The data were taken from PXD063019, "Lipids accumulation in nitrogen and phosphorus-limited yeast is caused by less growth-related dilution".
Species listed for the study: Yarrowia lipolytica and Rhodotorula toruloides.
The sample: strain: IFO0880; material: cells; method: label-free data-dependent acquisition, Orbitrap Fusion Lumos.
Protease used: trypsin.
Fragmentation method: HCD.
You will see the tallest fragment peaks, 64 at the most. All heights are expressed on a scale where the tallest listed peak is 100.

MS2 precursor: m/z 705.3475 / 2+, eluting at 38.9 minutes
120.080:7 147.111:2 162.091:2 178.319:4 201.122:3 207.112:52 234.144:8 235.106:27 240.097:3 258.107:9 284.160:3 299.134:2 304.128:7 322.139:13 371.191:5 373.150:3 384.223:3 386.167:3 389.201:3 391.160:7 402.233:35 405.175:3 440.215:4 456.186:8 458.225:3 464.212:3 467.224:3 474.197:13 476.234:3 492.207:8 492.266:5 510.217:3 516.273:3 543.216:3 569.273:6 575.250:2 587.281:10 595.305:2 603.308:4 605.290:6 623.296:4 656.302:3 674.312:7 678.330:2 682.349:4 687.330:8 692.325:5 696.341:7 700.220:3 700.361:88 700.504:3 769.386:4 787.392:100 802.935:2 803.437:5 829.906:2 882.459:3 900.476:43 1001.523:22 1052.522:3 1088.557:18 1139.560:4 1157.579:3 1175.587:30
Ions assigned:
147.111	y1
234.144	y2
402.233	y4
516.273	y5
603.308	y6
700.361	y7
787.392	y8
900.476	y9
1001.523	y10
1088.557	y11
1175.587	y12
235.106	b2
322.139	b3
510.217	b5
623.296	b6
384.223	y4-H2O
682.349	y7-H2O
769.386	y8-H2O
882.459	y9-H2O
1157.579	y12-H2O
304.128	b3-H2O
391.160	b4-H2O
492.207	b5-H2O
605.290	b6-H2O
692.325	b7-H2O
207.112	a2
595.305	a6
696.341	precursor-H2O²⁺
201.122	internal-LS
299.134	internal-PSN
386.167	internal-SPSN
389.201	internal-SSTL
467.224	internal-PSNPA
120.080	F immonium
Proposed peptides: {"SFSSTLSPSNPASK": "99%"}
Mods: none
Intensity explained: 80%
Bonds covered: 11 of 13
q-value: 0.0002
Protein: BY PROTMAP: gi|472585803|gb|EMS23345.1| inosine/uridine-preferring nucleoside hydrolase [Rhodosporidium toruloides NP11] gi|647395803|emb|CDR37513.1| RHTO0S02e15830g1_1 [Rhodosporidium toruloides] (FGENESH: predicted gene_5.8, A0A0K3CDE1)
Protein positions: 263-276
Species: Rhodotorula toruloides